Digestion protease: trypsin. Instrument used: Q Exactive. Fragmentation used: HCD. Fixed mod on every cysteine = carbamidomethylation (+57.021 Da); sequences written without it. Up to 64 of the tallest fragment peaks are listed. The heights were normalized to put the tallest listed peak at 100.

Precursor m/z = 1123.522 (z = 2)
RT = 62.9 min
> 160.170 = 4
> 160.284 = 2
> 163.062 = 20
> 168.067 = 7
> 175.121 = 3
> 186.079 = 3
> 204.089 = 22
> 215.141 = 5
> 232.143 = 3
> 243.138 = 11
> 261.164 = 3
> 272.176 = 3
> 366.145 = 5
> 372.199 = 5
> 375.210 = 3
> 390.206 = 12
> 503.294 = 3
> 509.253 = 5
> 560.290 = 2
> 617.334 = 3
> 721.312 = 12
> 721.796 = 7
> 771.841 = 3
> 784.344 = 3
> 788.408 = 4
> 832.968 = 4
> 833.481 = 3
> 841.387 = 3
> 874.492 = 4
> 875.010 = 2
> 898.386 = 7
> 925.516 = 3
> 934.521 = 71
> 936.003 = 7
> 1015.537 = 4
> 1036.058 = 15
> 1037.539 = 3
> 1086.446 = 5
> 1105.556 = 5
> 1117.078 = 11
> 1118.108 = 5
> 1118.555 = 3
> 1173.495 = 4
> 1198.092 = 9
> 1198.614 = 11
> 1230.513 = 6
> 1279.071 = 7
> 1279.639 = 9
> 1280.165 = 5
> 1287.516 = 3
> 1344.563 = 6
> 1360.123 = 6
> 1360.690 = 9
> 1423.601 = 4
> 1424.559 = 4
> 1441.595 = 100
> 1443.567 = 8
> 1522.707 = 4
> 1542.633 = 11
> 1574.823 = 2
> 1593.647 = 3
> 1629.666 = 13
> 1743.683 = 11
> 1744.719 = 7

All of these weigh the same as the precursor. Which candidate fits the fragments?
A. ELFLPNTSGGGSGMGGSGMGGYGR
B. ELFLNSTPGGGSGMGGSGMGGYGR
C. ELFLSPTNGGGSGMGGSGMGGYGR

The answer is B.

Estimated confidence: 99%
Peak labels:
175.12,y1
215.14,a2
232.14,y2
243.14,b2
261.16,internal LF
372.20,b3-H2O
390.21,b3
503.29,b4
509.25,y5
617.33,b5
721.31,y17^2+
771.84,y18^2+
784.34,y8
841.39,y9
898.39,y10
1086.45,y12
1173.50,y13
1230.51,y14
1287.52,y15
1344.56,y16
1423.60,y17-H2O
1424.56,y17-NH3
1441.60,y17
1542.63,y18
1629.67,y19
1743.68,y20